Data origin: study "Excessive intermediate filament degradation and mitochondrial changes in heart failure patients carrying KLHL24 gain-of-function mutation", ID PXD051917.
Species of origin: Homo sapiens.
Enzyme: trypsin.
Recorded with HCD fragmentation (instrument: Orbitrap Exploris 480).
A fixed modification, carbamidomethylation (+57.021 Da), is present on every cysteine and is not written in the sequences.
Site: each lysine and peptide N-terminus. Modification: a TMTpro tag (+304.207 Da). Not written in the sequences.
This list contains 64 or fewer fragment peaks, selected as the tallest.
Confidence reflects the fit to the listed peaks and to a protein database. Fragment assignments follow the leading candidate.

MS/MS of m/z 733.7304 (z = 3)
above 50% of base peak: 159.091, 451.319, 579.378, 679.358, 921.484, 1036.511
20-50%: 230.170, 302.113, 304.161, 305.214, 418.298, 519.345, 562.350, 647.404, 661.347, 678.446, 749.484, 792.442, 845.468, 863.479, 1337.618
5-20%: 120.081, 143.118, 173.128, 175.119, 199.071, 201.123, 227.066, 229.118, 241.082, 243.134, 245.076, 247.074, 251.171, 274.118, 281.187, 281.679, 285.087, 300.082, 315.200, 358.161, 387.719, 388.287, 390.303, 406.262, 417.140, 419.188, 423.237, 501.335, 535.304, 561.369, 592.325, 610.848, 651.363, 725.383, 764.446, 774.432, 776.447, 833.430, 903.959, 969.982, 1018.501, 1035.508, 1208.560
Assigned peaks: 451.319: y1 +K; 579.378: y2 +Q; 678.446: y3 +V; 749.484: y4 +A; 406.262: b1 +T; 535.304: b2 +E; 592.325: b3 +G; 679.358: b4 +S; 792.442: b5 +L; 921.484: b6 +E; 1036.511: b7 +D; 1337.618: b9 +WD; 561.369: y2-H2O; 562.350: y2-NH3; 281.679: y2-NH3++; 661.347: b4-H2O; 774.432: b5-H2O; 1018.501: b7-H2O; 651.363: a4; 764.446: a5; 173.128: int SL-CO; 201.123: int SL; 227.066: int ED-H2O; 229.118: int DI; 243.134: int LE; 245.076: int ED; 274.118: int DW-CO; 302.113: int DW; 358.161: int LED; 417.140: int DWD; 159.091: immonium W; 305.214: intact tag
Peptide candidates:
* TEGSLEDWDIAVQK (secure, 99%)
Modified residues: only the fixed ones | Formula: C85[13C]14H157N19[15N]4O32 | Mass error: -1.0 ppm | Bonds covered: 12 of 13 | Species: Homo sapiens | Order not fixed by the main ion series: W8-D9